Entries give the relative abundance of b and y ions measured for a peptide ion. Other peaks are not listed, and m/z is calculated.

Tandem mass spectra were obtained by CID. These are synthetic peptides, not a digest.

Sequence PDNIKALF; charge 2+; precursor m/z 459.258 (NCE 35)
166.086 76 y1
213.087 36 b2
279.170 23 y2
284.658 3 b5(2+)
296.197 3 y5(2+)
320.177 5 b6(2+)
327.130 39 b3
350.207 8 y3
353.218 6 y6(2+)
376.719 96 b7(2+)
410.732 9 y7(2+)
440.214 55 b4
478.302 41 y4
568.309 40 b5
591.386 23 y5
639.346 29 b6
705.429 68 y6
752.430 100 b7
820.456 39 y7

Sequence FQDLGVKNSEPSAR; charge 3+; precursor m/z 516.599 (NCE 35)
215.624 5 y4(2+)
276.134 14 b2
333.188 2 y3
391.161 7 b3
430.241 44 y4
444.730 8 y8(2+)
451.740 1 b8(2+)
494.265 5 y9(2+)
495.256 5 b9(2+)
504.245 6 b4
522.775 4 y10(2+)
559.283 13 y5
561.267 2 b5
579.317 11 y11(2+)
636.831 100 y12(2+)
646.315 4 y6
660.335 5 b6
700.860 9 y13(2+)
760.358 5 y7
788.430 1 b7
1118.548 2 b10

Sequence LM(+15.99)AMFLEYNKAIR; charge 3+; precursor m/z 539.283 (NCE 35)
175.119 2 y1
180.124 15 y3(2+)
244.171 4 y4(2+)
261.127 12 b2
288.203 2 y2
301.193 1 y5(2+)
332.164 4 b3
359.240 4 y3
382.724 6 y6(2+)
447.246 7 y7(2+)
463.204 4 b4
487.335 11 y4
503.788 9 y8(2+)
577.322 15 y9(2+)
601.378 3 y5
610.273 3 b5
629.304 2 b10(2+)
642.842 25 y10(2+)
664.823 3 b11(2+)
678.361 100 y11(2+)
721.365 2 b12(2+)
723.357 5 b6
751.878 34 y12(2+)
764.441 4 y6
852.399 3 b7
893.484 2 y7